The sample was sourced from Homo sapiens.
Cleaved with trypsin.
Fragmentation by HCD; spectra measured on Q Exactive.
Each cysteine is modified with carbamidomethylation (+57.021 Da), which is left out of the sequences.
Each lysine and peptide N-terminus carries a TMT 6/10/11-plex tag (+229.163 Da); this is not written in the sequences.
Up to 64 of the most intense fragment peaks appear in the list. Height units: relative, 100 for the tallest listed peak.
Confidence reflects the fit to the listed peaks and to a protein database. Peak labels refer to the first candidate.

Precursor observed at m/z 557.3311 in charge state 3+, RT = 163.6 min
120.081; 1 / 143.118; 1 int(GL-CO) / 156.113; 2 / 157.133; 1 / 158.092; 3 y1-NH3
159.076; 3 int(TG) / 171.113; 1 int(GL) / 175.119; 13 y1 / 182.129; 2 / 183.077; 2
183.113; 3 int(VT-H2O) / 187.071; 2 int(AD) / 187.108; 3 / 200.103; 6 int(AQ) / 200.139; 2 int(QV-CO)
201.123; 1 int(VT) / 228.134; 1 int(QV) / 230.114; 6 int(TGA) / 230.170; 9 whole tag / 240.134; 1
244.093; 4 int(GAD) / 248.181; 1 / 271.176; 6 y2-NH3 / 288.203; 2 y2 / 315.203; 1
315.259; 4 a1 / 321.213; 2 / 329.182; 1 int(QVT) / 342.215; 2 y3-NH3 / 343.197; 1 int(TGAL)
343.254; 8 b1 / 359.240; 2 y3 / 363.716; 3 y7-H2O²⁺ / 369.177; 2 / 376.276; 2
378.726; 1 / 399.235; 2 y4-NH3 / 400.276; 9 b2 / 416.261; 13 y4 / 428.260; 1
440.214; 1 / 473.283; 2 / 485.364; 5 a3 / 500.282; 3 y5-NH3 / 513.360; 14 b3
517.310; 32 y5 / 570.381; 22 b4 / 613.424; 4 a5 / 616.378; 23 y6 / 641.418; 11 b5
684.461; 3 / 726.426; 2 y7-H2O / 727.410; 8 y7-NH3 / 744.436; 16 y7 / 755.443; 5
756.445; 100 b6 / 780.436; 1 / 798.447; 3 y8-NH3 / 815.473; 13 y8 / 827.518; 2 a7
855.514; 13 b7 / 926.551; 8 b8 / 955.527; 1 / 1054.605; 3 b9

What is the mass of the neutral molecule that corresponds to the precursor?
Mass (neutral) 1668.971 Da, computed as (m/z − 1.00728) × 3.

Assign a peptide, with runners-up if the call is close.
LGLGADVAQVTGALR (0.99)